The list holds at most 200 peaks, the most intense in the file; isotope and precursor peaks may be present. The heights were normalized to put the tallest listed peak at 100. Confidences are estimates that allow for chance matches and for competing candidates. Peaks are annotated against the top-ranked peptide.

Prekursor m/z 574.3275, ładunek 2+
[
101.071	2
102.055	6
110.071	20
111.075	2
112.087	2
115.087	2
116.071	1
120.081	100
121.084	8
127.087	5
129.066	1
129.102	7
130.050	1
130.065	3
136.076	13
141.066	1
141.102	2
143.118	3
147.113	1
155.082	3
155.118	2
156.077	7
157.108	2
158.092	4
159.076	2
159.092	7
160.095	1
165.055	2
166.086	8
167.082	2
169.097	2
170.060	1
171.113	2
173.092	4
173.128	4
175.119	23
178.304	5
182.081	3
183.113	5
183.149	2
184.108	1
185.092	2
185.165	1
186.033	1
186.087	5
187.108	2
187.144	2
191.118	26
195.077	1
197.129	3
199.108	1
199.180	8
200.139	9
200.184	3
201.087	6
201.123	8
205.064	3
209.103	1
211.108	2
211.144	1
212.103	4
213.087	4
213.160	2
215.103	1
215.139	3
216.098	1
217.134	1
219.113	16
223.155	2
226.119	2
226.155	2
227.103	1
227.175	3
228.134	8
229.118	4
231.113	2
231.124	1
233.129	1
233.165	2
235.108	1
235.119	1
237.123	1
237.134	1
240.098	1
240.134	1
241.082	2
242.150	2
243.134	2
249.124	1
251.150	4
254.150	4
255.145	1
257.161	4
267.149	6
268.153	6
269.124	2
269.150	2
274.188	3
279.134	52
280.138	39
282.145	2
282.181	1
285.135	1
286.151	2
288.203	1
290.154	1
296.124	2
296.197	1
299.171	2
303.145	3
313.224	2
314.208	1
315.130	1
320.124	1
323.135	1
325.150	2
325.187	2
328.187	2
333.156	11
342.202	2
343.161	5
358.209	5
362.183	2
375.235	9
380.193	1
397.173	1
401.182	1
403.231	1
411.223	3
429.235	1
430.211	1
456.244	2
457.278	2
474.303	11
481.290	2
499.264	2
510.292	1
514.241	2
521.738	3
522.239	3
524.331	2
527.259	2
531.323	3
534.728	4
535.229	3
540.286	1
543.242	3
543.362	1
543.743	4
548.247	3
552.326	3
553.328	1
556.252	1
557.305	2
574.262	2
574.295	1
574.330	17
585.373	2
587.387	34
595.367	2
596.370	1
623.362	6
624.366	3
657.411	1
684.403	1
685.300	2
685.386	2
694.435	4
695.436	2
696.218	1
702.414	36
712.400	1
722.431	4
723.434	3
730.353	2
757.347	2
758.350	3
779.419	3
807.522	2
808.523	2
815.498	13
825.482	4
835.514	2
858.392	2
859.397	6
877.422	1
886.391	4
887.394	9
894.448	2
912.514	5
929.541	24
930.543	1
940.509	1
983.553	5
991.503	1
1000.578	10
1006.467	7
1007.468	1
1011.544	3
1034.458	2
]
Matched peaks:
- R-NH3 immonium, 112.087
- F immonium, 120.081
- F immonium+i, 121.084
- y1-H2O, 157.108
- y1-NH3, 158.092
- int(VT-CO), 173.128
- y1, 175.119
- int(VT-H2O), 183.113
- int(LV-CO), 185.165
- int(AN), 186.087
- a2, 191.118
- int(NL-CO), 200.139
- int(VT), 201.123
- int(LV), 213.160
- b2, 219.113
- int(NL), 228.134
- int(LD), 229.118
- y2-NH3, 257.161
- y2, 274.188
- int(LVT-H2O), 296.197
- int(ANL), 299.171
- int(LVT), 314.208
- int(DLV), 328.187
- b3, 333.156
- int(LDL), 342.202
- int(NLD), 343.161
- y3-NH3, 358.209
- y3, 375.235
- int(DLVT), 429.235
- int(NLDL), 456.244
- y4-NH3, 457.278
- y4, 474.303
- parent(2+), 574.330
- y5, 587.387
- y6-H2O, 684.403
- y6-NH3, 685.386
- y6, 702.414
- y7, 815.498
- y8-NH3, 912.514
- y8, 929.541
- y8+i, 930.543
- y9-NH3, 983.553
- y9, 1000.578
Proposed peptide: FANLDLVTVR
ID confidence: very high
Calculated mass: 1146.6397 Da; Error: +0.6 ppm; Share of listed intensity explained: 47%; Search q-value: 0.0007; Measured neutral mass: 1146.640 Da

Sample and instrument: Sample origin: Scylla paramamosain. Proteolysis: trypsin. Fragment spectra were generated by HCD and measured on Orbitrap Fusion Lumos.